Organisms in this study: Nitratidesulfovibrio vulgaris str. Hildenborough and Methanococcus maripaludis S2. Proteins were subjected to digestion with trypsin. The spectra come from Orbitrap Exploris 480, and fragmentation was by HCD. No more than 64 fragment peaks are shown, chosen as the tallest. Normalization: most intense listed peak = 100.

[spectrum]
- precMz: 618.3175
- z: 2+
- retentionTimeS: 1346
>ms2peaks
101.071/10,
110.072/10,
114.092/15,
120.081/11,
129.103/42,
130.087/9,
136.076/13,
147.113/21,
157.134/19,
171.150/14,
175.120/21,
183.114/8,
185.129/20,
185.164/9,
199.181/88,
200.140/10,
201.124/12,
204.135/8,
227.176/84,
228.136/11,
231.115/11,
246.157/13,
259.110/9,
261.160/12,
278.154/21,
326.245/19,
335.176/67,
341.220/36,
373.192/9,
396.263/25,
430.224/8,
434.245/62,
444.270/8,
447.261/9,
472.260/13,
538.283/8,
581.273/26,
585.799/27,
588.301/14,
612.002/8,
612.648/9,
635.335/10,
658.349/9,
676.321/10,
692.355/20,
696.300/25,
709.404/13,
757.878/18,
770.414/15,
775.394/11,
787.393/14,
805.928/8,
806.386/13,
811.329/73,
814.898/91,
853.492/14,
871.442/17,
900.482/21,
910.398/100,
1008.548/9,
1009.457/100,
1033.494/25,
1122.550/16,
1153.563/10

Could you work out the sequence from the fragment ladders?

The precursor ion at m/z 618.3175 carries charge 2+, so its neutral mass is 1234.620 Da.

y-ion series, C-terminus onward, starting at 19.018 (water plus a proton):
y1 175.120: +156.102 = R
y(n) 581.273: +406.153 = a gap (residues unknown)
y(n) 696.300: +115.027 = D
y(n) 811.329: +115.029 = D
y(n) 910.398: +99.069 = V
y(n) 1009.457: +99.059 = V
y(n) 1122.550: +113.093 = L/I
Subtracting the last y ion from MH+: 113.08 = L/I

b ions in order from the N-terminus, measured from a proton (1.007):
b2 227.176: +226.169 = a gap consistent with L/I + L/I
b3 326.245: +99.069 = V

Partial sequence: LLVVDD<gap 406.153>R. Each L may be isoleucine.

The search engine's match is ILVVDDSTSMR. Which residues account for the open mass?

STSM accounts for the 406.153 gap (calc. 406.152).
The whole peptide comes to 1234.623 Da, against 1234.620 measured.

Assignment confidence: 90%
Labelled peaks: y1 at 175.120, a2 at 199.181, b2 at 227.176, b3 at 326.245, y5 at 581.273, y6 at 696.300, y7 at 811.329, y8 at 910.398, y9 at 1009.457, y10 at 1122.550